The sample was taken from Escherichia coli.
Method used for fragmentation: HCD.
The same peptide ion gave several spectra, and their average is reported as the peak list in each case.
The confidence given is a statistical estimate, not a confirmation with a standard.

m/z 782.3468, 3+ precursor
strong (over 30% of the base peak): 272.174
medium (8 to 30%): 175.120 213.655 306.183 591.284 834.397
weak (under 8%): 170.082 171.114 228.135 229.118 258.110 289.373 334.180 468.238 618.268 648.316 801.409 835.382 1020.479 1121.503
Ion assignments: 175.120 is y1 +R; 272.174 is y2 +P; 648.316 is y5 +NFD; 834.397 is y6 +W; 1020.479 is y7 +W; 171.114 is b1 +[Carbamidomethyl]-I; 334.180 is b2 +Y; 591.284 is b4 +QE; 306.183 is a2; 258.110 is internal-QE
Best hit: [Carbamidomethyl]-IYQEFEGDNATWWNFDPR - 0.98
PTMs: carbamidomethylation on the N-terminus; Molecular formula: C108H141N27O33; Monoisotopic mass: 2344.0185 Da; Share of listed intensity explained: 75%; Bonds covered: 8 of 17